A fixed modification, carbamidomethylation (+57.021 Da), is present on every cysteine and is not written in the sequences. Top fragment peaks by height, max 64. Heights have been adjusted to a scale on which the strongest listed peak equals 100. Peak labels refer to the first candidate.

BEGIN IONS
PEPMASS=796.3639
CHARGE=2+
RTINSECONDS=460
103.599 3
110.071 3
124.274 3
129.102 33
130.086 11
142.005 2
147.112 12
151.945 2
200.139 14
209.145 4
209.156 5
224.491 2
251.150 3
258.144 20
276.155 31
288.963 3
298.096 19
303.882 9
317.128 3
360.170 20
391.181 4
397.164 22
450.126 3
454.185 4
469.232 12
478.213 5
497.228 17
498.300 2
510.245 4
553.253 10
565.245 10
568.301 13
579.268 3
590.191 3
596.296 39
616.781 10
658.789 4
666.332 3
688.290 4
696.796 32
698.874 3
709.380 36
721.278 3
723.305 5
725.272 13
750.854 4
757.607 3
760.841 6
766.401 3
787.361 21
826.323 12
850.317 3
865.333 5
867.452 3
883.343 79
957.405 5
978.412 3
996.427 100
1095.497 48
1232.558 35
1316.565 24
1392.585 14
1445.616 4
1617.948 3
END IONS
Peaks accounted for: 110.071 immonium H, 129.102 y1-H2O+, 130.086 y1-NH3+, 147.112 y1+, 200.139 b2+, 258.144 y2-H2O+, 276.155 y2+, 298.096 internal CH, 360.170 b3+, 391.181 y3+, 397.164 internal CHV, 450.126 internal CSSD, 469.232 a4+, 478.213 y4+, 497.228 b4+, 510.245 internal CHVI, 565.245 y5+, 568.301 a5+, 579.268 b5-NH3+, 596.296 b5+, 616.781 y11++, 658.789 b12++, 688.290 y12-NH3++, 696.796 y12++, 709.380 b6+, 723.305 b13++, 725.272 y6+, 760.841 y13++, 766.401 b7+, 787.361 precursor-H2O++, 826.323 y7+, 865.333 y8-H2O+, 867.452 b8+, 883.343 y8+, 978.412 y9-H2O+, 996.427 y9+, 1095.497 y10+, 1232.558 y11+, 1316.565 b12+, 1392.585 y12+, 1445.616 b13+
ID: AKCHVIGTCSSDEK 99%
PTMs: only the fixed ones; Molecular formula: C63H106N20O24S2; Precursor mass error: +0.1 ppm; Cleavages seen: 13 of 13; Protein match: Prostaglandin reductase 3 (PTGR3, Q8N4Q0); Position in protein: 196-209; Neutral mass: 1590.713 Da; Order taken from the database: none

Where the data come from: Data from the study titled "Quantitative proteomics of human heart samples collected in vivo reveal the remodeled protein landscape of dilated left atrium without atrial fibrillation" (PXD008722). Biological source: Homo sapiens. Conditions of this sample: material: right atrium biopsy; clinical group: mitral valve regurgitation; fraction: 5. Protease used: trypsin. Mass spectrometer: Q Exactive. Fragmentation method: HCD.